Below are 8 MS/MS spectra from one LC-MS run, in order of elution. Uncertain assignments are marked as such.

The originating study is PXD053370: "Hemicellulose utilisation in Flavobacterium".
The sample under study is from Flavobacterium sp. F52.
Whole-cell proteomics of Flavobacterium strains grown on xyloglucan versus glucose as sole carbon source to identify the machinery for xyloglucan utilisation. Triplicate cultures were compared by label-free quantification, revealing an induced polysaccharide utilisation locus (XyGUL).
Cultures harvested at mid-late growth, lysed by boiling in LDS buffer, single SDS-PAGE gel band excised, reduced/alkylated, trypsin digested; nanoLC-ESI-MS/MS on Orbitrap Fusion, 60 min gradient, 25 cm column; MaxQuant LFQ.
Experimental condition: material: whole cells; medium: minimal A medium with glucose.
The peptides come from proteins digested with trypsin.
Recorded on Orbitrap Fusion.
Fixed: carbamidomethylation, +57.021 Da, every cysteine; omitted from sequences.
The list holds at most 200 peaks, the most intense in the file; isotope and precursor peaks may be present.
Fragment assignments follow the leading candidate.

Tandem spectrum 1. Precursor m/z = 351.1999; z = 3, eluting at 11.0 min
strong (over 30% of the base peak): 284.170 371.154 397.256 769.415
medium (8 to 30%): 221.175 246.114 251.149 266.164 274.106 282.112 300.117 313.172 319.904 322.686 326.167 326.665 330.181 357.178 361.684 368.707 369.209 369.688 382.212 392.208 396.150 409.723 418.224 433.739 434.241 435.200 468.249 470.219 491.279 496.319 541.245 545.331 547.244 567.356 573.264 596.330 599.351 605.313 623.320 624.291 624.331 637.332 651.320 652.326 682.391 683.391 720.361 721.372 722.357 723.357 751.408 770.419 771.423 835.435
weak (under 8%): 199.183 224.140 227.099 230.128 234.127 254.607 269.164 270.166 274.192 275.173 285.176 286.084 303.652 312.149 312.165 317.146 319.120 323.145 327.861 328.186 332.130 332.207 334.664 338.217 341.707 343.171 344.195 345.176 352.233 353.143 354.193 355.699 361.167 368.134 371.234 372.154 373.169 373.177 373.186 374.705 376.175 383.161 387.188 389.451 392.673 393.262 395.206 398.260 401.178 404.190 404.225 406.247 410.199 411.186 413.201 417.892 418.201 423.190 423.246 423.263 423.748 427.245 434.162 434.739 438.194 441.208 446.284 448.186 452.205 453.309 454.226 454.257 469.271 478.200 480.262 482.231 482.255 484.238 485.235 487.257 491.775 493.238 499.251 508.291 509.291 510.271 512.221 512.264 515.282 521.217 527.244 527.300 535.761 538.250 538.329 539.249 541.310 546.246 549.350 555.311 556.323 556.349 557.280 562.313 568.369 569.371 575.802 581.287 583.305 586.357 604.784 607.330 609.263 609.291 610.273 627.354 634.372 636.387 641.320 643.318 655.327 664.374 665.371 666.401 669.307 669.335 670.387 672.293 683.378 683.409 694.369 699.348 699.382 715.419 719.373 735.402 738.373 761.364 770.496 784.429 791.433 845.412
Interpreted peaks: 284.170: y2+, 285.176: y2+ isotope, 300.117: int(PSD), 371.154: int(PSDA), 372.154: int(PSDA) isotope, 373.169: int(SDAV), 397.256: y3+, 398.260: y3+ isotope, 433.739: y8++, 434.241: y8++ isotope, 434.739: y8++ 2nd isotope, 470.219: int(PSDAV), 485.235: b5+, 496.319: y4+, 538.250: b6-H2O+, 539.249: b6-NH3+, 567.356: y5+, 583.305: int(PSDAVL), 637.332: b7-H2O+, 655.327: b7+, 664.374: y6-H2O+, 665.371: y6-NH3+, 682.391: y6+, 751.408: b8-NH3+, 769.415: y7+, 770.419: y7+ isotope, 771.423: y7+ 2nd isotope
Call: GKPSDAVLHK - 0.99
Stretches of unproven order: G1-K2, H9-K10

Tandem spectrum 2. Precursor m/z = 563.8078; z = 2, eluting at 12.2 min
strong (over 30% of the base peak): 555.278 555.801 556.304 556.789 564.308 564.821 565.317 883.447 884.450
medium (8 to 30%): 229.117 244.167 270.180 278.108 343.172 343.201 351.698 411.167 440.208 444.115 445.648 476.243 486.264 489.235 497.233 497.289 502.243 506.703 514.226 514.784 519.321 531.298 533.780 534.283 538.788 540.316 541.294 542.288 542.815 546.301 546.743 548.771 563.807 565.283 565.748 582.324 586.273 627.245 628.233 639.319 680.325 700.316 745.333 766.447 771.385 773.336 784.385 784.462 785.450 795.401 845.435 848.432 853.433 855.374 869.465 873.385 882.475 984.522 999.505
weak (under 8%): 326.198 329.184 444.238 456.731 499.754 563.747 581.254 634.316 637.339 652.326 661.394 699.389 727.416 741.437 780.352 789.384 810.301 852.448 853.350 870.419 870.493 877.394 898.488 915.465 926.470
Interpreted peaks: 229.117: b2+, 244.167: y2+, 440.208: b4+, 563.807: prec++, 652.326: b6-NH3+, 766.447: y7-H2O+, 784.462: y7+, 883.447: b8+, 884.450: b8+ isotope, 898.488: y8+
Call: VENPTKVDPK - 0.90
Stretches of unproven order: V1-E2, T5-D8, P9-K10

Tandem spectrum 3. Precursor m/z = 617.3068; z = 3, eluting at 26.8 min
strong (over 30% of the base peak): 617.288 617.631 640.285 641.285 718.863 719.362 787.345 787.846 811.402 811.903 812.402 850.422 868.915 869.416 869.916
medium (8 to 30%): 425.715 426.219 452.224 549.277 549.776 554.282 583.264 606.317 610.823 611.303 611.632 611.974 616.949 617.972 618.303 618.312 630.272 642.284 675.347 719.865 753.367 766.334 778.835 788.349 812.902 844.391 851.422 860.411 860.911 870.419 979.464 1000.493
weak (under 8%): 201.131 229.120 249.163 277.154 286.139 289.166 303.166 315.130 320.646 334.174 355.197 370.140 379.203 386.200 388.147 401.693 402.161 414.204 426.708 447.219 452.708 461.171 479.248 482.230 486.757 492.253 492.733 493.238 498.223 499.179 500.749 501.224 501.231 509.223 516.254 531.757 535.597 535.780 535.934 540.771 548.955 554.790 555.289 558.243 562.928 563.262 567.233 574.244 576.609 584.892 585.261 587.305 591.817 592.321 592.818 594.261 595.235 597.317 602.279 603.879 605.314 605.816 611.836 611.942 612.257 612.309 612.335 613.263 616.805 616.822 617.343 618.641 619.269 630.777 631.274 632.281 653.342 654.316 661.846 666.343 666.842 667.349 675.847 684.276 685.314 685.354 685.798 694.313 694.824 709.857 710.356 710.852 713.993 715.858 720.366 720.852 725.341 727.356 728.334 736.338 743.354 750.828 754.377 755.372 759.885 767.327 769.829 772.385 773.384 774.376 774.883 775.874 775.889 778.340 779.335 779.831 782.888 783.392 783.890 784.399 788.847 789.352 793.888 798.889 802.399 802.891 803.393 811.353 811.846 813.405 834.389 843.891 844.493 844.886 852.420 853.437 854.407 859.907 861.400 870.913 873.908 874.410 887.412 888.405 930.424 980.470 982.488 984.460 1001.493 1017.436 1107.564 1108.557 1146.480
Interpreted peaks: 229.120: b2+, 286.139: b3+, 320.646: y6++, 355.197: int(KEP), 388.147: int(DGQS), 402.161: int(GQSE), 425.715: y8++, 426.219: y8++ isotope, 452.224: y4+, 500.749: b9++, 501.231: b5+, 549.277: b10++, 549.776: b10++ isotope, 554.282: y10++, 583.264: y5+, 602.279: a6+, 605.816: b11++, 610.823: y11++, 611.303: prec-H2O+++, 612.257: b6-H2O+, 630.272: b6+, 631.274: b6+ isotope, 640.285: y6+, 641.285: y6+ isotope, 642.284: y6+ 2nd isotope, 666.343: y12-H2O++, 666.842: y12-H2O++ isotope, 667.349: y12-H2O++ 2nd isotope, 675.347: y12++, 675.847: y12++ isotope, 709.857: y13-H2O++, 710.356: y13-H2O++ isotope, 710.852: y13-H2O++ 2nd isotope, 718.863: y13++, 719.362: y13++ isotope, 719.865: y13++ 2nd isotope, 720.366: y13++ 3rd isotope, 725.341: b7-H2O+, 736.338: y7-NH3+, 743.354: b7+, 753.367: y7+, 754.377: y7+ isotope, 774.376: y14-NH3++, 774.883: y14-NH3++ isotope, 782.888: y14++, 783.392: y14++ isotope, 783.890: y14++ 2nd isotope, 784.399: y14++ 3rd isotope, 802.399: y15-H2O++, 811.402: y15++, 811.903: y15++ isotope, 812.402: y15++ 2nd isotope, 812.902: y15++ 3rd isotope, 850.422: y8+, 851.422: y8+ isotope, 852.420: y8+ 2nd isotope, 853.437: b8-H2O+, 859.907: y16-H2O++, 860.411: y16-NH3++, 860.911: y16-NH3++ isotope, 868.915: y16++, 869.416: y16++ isotope, 869.916: y16++ 2nd isotope, 870.419: y16++ 3rd isotope, 979.464: y9+, 980.470: y9+ isotope, 982.488: b9-H2O+, 1000.493: b9+, 1001.493: b9+ isotope, 1107.564: y10+
Call: IDGQSEIKEPIGMYGGR - 0.99
From protein: Cell division protein FtsA (ftsA, A0A444W1T8) | Stretches of unproven order: Y14-R17

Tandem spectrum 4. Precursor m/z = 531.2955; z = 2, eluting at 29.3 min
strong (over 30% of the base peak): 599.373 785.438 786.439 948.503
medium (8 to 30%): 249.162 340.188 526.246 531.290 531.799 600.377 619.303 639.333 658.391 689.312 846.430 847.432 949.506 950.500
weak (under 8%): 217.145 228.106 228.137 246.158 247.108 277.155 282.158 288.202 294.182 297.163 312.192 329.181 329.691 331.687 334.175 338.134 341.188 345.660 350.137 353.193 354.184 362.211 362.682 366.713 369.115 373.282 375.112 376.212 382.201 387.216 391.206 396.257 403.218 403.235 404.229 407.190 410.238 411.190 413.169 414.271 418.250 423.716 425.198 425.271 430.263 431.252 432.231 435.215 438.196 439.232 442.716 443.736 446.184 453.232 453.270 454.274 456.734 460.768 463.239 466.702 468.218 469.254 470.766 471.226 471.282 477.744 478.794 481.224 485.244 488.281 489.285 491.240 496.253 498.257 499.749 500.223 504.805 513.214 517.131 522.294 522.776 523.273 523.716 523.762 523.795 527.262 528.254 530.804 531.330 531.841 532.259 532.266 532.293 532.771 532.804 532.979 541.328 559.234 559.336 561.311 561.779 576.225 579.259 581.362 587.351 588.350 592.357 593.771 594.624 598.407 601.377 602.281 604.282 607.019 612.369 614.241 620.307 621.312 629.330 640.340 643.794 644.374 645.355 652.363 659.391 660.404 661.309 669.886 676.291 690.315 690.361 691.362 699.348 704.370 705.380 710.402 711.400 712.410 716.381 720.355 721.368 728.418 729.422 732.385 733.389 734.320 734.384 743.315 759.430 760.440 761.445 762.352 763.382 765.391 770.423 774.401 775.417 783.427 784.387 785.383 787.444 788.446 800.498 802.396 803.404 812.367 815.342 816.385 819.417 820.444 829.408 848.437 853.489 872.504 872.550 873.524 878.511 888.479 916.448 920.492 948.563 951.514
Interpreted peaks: 249.162: a2+, 277.155: b2+, 334.175: b3+, 340.188: int(PEL), 373.282: y3+, 413.169: int(GEPE), 453.270: int(PELL), 454.274: int(PELL) isotope, 522.294: prec-H2O++, 581.362: y5-H2O+, 599.373: y5+, 600.377: y5+ isotope, 601.377: y5+ 2nd isotope, 689.312: b6+, 690.315: b6+ isotope, 710.402: y6-H2O+, 711.400: y6-H2O+ isotope, 728.418: y6+, 774.401: a7+, 784.387: b7-H2O+, 785.438: y7+, 786.439: y7+ isotope, 787.444: y7+ 2nd isotope, 788.446: y7+ 3rd isotope, 802.396: b7+, 803.404: b7+ isotope, 948.503: y8+, 949.506: y8+ isotope
Call: IYGEPELLK - 0.99
Stretches of unproven order: P5-E6, L8-K9
Probably mixed in: STLTAVIEAR/2 at m/z 530.80, with 403.218: b4+, 488.281: y4+, 587.351: y5+, 658.391: y6+, 759.430: y7+

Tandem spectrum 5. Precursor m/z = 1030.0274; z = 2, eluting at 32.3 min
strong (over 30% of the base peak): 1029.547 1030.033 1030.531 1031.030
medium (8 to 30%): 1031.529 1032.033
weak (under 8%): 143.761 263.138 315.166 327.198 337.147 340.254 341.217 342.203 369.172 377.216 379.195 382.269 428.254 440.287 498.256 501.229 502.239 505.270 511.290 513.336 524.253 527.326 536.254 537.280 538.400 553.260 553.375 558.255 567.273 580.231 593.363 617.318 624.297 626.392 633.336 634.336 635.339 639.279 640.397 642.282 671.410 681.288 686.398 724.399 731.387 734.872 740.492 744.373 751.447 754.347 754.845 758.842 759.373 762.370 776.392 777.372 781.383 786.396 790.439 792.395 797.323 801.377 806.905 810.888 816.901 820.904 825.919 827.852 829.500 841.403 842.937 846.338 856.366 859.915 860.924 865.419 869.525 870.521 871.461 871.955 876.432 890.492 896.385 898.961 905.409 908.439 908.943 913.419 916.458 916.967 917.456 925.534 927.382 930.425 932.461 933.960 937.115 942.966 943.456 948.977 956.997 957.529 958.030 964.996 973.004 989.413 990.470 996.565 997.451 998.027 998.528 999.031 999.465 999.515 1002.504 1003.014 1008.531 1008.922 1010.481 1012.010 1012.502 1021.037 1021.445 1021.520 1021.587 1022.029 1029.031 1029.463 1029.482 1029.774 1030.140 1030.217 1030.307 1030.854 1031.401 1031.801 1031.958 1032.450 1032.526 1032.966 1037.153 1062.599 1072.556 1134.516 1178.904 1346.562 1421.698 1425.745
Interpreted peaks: 341.217: b3+, 377.216: y3+, 440.287: b4+, 524.253: y4+, 553.375: b5+, 593.363: b6-NH3+, 617.318: b12-NH3++, 639.279: y5+, 801.377: y15-H2O++, 859.915: y16++, 916.458: y17++, 916.967: y17++ isotope, 925.534: b9+, 933.960: b18-H2O++, 942.966: b18++, 973.004: y18++, 997.451: y9+, 998.027: prec-CH4SO++, 998.528: prec-CH4SO++ isotope, 999.031: prec-CH4SO++ 2nd isotope, 1021.037: prec-H2O++, 1021.520: prec-NH3++, 1022.029: prec-NH3++ isotope, 1030.033: prec++, 1062.599: b10+, 1134.516: y10+
Call: NILVIGSEVHSTGLDM[Oxidation]TTR - 0.99
Stretches of unproven order: G6-V9, S11-L14

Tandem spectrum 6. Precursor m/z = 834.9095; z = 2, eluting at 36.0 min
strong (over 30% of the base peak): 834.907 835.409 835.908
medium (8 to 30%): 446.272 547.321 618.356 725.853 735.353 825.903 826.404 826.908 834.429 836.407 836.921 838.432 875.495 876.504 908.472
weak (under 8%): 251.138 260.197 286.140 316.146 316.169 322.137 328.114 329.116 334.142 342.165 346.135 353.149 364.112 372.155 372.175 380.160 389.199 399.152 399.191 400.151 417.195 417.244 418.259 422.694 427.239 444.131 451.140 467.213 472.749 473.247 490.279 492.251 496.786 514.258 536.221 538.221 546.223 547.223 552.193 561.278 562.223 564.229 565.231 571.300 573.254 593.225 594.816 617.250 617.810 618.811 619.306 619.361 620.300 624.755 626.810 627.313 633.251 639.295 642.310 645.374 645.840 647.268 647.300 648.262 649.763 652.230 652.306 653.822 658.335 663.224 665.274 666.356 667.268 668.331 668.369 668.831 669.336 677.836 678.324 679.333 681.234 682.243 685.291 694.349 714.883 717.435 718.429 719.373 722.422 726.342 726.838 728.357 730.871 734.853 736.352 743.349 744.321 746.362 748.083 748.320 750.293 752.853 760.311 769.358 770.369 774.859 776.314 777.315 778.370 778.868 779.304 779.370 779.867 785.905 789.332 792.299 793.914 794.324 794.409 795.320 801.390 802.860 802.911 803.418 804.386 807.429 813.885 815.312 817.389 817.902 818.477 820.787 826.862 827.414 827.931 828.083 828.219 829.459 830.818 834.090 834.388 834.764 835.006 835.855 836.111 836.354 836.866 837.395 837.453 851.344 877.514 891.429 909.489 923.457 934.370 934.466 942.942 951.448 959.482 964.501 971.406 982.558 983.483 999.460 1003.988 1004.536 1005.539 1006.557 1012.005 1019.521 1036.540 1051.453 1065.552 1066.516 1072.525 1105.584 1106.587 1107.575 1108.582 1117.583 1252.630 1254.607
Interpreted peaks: 260.197: y2+, 316.146: b3+, 389.199: a4+, 399.191: b4-H2O+, 417.195: b4+, 446.272: y3+, 546.223: b5-H2O+, 547.321: y4+, 564.229: b5+, 565.231: b5+ isotope, 594.816: y11-CH4SO++, 617.810: y11-H2O++, 618.356: y5+, 619.361: y5+ isotope, 626.810: y11++, 627.313: y11++ isotope, 647.268: b6-H2O+, 665.274: b6+, 668.331: y12-H2O++, 668.831: y12-H2O++ isotope, 669.336: y12-H2O++ 2nd isotope, 717.435: y6+, 725.853: y13-H2O++, 726.342: y13-NH3++, 726.838: y13-NH3++ isotope, 734.853: y13++, 746.362: y14-CH4SO++, 769.358: y14-H2O++, 776.314: b7-H2O+, 777.315: b7-H2O+ isotope, 778.370: y14++, 778.868: y14++ isotope, 779.370: y14++ 2nd isotope, 779.867: y14++ 3rd isotope, 794.324: b7+, 795.320: b7+ isotope, 802.911: prec-CH4SO++, 803.418: prec-CH4SO++ isotope, 818.477: y7+, 825.903: prec-H2O++, 826.404: prec-H2O++ isotope, 826.908: prec-H2O++ 2nd isotope, 827.414: prec-H2O++ 3rd isotope, 834.907: prec++, 835.409: prec++ isotope, 835.908: prec++ 2nd isotope, 836.407: prec++ 3rd isotope, 851.344: b8+, 875.495: y8+, 876.504: y8+ isotope, 877.514: y8+ 2nd isotope, 934.370: b9-H2O+, 1004.536: y9+, 1005.539: y9+ isotope, 1051.453: b10+, 1105.584: y10+, 1106.587: y10+ isotope, 1252.630: y11+
Call: LSDTM[Oxidation]TEGTVATWLK - 0.99
Stretches of unproven order: L14-K15

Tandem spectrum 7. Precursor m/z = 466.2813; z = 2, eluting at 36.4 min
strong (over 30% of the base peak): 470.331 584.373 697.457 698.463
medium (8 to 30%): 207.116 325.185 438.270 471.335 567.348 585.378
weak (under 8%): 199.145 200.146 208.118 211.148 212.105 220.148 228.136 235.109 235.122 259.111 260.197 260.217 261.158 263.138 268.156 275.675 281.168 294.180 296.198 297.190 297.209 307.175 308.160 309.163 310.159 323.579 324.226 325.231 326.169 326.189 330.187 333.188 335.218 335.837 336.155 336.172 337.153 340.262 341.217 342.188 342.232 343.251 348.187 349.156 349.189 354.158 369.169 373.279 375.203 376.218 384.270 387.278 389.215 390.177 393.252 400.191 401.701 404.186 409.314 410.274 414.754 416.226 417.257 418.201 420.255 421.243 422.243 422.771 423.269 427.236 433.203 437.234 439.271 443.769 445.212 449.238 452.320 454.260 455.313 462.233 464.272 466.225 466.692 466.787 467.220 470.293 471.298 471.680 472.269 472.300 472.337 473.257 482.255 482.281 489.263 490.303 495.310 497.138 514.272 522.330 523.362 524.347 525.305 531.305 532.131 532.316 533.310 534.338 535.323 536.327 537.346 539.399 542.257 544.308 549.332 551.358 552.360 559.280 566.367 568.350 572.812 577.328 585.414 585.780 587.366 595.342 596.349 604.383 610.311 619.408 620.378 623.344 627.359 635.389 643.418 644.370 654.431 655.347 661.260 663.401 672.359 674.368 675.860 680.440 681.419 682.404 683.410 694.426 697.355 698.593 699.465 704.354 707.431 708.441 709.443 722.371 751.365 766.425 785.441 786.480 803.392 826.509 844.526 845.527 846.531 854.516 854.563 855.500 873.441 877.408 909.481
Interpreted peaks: 235.109: b2+, 260.197: y2+, 261.158: int(FI), 324.226: int(PLL), 325.185: int(INP), 325.231: int(PLL) isotope, 326.189: int(INP) isotope, 348.187: b3+, 373.279: y3+, 375.203: int(FIN), 438.270: int(INPL), 439.271: int(INPL) isotope, 452.320: y4-H2O+, 462.233: b4+, 470.331: y4+, 471.335: y4+ isotope, 542.257: b5-NH3+, 559.280: b5+, 567.348: y5-NH3+, 568.350: y5-NH3+ isotope, 584.373: y5+, 585.378: y5+ isotope, 655.347: b6-NH3+, 697.457: y6+, 698.463: y6+ isotope, 699.465: y6+ 2nd isotope, 844.526: y7+, 845.527: y7+ isotope, 846.531: y7+ 2nd isotope
Call: SFINPLLK - 0.99
Stretches of unproven order: L7-K8

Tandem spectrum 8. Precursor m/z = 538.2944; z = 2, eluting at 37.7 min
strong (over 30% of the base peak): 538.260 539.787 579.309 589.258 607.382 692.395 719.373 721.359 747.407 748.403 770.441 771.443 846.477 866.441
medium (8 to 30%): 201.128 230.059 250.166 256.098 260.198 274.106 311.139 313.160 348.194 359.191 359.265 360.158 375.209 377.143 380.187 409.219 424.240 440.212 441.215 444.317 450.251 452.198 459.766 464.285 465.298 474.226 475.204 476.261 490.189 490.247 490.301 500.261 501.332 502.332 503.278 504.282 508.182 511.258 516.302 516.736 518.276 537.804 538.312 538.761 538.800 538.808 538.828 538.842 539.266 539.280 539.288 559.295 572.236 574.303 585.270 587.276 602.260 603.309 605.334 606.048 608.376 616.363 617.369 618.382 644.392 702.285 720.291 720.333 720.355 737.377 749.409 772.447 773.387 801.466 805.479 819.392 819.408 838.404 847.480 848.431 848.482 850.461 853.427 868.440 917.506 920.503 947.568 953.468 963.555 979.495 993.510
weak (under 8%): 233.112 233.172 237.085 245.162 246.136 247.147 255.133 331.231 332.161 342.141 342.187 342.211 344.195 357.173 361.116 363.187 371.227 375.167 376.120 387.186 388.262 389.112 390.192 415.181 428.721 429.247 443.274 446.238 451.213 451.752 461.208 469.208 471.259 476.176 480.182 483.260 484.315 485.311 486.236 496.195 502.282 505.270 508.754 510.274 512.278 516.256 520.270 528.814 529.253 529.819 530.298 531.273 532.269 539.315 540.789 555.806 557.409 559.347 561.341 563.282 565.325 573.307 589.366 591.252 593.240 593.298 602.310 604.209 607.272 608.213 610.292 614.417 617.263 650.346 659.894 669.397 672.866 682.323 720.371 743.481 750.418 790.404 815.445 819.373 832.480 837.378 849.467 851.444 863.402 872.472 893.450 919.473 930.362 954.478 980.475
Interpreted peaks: 260.198: y2+, 331.231: y3+, 441.215: a4+, 444.317: y4+, 469.208: b4+, 607.382: y5+, 770.441: y6+, 917.506: y7+
Call: TGFYYIALK - 0.45; alternatively TGFYYIAIK - 0.45
These differ only by I and L, which have the same mass.